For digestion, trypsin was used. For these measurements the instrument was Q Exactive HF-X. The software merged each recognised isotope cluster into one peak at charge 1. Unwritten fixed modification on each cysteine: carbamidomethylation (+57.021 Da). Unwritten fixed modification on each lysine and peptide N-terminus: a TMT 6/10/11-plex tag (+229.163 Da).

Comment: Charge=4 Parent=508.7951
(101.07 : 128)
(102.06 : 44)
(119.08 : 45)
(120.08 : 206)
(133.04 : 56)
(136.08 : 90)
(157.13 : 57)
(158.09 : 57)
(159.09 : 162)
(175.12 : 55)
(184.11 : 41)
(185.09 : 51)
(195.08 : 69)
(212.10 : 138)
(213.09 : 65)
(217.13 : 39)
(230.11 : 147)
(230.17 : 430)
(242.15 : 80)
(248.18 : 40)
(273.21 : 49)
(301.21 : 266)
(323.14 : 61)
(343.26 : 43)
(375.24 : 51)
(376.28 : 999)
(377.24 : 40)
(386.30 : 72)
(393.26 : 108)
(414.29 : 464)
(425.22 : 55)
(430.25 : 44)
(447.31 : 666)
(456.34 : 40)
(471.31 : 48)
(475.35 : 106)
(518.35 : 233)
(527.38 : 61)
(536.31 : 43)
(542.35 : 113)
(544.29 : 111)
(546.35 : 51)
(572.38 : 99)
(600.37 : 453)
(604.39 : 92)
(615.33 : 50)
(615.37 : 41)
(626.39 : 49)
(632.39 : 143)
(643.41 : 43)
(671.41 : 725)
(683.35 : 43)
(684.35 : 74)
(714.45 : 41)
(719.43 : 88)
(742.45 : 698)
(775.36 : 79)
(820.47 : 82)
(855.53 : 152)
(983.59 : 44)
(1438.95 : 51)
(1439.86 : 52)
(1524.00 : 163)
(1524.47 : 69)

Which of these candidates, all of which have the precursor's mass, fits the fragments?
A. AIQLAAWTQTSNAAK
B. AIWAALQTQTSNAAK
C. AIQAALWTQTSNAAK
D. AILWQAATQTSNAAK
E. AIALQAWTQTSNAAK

B, sequence AIWAALQTQTSNAAK. How many b and y ions match? 10 for A, 13 for B, 10 for C, 10 for D and 9 for E.

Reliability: 0.99
Fragment matches:
y1	376.28
y2	447.31
y3	518.35
y4	632.39
y5	719.43
y6	820.47
b1	301.21
b2	414.29
b3	600.37
b4	671.41
b5	742.45
b6	855.53
b7	983.59
y4-NH3	615.37
a1	273.21
a2	386.30
a3	572.38
a4	643.41
a5	714.45
QT-H2O internal	212.10
QT internal	230.11
LQ internal	242.15
imm(Q)	101.07
imm(W)	159.09
intact tag	230.17